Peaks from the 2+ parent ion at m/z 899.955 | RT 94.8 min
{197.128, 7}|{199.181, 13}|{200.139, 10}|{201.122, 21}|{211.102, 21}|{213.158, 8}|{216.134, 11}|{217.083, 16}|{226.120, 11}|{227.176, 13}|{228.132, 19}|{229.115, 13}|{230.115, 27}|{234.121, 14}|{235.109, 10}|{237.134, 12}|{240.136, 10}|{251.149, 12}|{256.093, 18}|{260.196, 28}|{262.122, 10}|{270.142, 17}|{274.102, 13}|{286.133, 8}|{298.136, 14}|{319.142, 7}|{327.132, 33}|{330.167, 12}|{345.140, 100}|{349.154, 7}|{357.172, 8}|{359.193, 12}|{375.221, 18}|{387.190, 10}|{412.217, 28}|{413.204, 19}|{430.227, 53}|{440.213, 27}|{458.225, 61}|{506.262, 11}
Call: AGTDLLNFLSNFMDLK (90%)
Chemical formula: C81H127N19O25S | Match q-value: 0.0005 | Protein: Apolipoprotein A-II (APOA2, E2RAK7) | Residues: 79-94 | Protein's organism: Canis lupus | Order taken from the database: A1-T3, L6-F12, L15-K16
Fragment annotation: 260.196 y2, 375.221 y3, 506.262 y4, 230.115 b3, 345.140 b4, 458.225 b5, 327.132 b4-H2O, 440.213 b5-H2O, 430.227 a5, 256.093 int GTD-H2O, 274.102 int GTD, 330.167 int TDL, 387.190 int GTDL

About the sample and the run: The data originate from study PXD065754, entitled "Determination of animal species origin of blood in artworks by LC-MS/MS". Experimental condition: extract: tryptic peptide digest. The enzyme used for digestion was trypsin. The measurements were made on timsTOF HT.